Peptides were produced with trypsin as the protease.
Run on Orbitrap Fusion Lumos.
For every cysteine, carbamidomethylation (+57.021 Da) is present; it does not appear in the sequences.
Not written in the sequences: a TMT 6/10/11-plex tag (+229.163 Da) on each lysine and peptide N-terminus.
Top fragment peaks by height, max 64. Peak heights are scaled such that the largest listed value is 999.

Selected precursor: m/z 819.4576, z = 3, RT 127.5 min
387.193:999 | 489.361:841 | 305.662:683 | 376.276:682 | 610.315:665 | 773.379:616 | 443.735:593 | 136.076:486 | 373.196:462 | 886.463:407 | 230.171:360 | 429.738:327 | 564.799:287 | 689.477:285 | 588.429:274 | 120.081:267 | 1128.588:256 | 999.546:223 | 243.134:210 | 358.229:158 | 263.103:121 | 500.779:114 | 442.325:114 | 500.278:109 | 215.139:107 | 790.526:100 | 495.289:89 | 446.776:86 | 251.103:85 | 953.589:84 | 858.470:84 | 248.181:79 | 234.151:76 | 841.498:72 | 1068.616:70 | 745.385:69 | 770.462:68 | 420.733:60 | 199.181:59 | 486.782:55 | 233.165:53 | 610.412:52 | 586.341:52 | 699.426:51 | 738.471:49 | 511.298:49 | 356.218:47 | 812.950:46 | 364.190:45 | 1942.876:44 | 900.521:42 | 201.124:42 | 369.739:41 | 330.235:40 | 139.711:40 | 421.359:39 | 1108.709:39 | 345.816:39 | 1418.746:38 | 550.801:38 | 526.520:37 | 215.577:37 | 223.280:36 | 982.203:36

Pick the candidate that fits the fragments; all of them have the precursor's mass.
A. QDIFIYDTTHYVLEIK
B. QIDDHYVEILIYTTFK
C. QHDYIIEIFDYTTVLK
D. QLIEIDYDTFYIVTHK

C - QHDYIIEIFDYTTVLK.

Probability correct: 99%
Fragment ions: 120.081 immonium F; 136.076 immonium Y; 201.124 int. TV; 215.139 int. IE-CO; 230.171 cleaved tag; 243.134 int. IE; 263.103 int. FD; 305.662 b3++; 330.235 a1; 356.218 int. IIE; 358.229 b1; 376.276 y1; 387.193 b4++; 443.735 b5++; 489.361 y2; 495.289 b2; 500.278 b6++; 500.779 b6++ isotope; 564.799 b7++; 588.429 y3; 610.315 b3; 689.477 y4; 745.385 a4; 773.379 b4; 790.526 y5; 858.470 a5; 886.463 b5; 953.589 y6; 999.546 b6; 1068.616 y7; 1128.588 b7